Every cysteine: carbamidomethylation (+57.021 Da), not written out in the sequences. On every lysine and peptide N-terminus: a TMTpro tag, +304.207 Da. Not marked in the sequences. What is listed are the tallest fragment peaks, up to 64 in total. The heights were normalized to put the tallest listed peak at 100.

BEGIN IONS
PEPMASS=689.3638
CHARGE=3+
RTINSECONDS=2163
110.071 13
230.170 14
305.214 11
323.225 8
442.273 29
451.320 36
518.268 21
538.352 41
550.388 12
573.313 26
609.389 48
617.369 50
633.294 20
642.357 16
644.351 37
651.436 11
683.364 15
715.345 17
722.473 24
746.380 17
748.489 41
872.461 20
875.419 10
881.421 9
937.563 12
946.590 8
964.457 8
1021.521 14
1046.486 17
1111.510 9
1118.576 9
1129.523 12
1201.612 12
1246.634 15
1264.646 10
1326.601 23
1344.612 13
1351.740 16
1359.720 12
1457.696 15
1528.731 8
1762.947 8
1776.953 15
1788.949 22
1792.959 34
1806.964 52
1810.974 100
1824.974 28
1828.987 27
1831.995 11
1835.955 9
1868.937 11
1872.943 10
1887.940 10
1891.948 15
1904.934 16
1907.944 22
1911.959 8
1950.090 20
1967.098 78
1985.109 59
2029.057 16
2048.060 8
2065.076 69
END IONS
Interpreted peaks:
- y1, 451.320
- y2, 538.352
- y3, 609.389
- y4, 722.473
- y6, 937.563
- y10, 1351.740
- b3, 715.345
- b7, 1129.523
- b9, 1344.612
- b10, 1457.696
- b11, 1528.731
- b3-H3PO4, 617.369
- b5-H2O, 881.421
- b7-H2O, 1111.510
- b8-H3PO4, 1118.576
- b9-H3PO4, 1246.634
- b9-H2O, 1326.601
- b10-H3PO4, 1359.720
- prec-H2O^3+, 683.364
- whole tag, 305.214
Top hit: SRS[Phospho]PSTESQLASK
ID confidence: 0.75
Observed mass: 2065.070 Da

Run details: Source organism: Rattus norvegicus. Sample conditions: material: hippocampus; time: young adult (8 weeks old at start); tmt mix: ethanol gavage and water gavage rats; fraction: 18. Proteins were proteolysed with trypsin. Instrument | Q Exactive HF.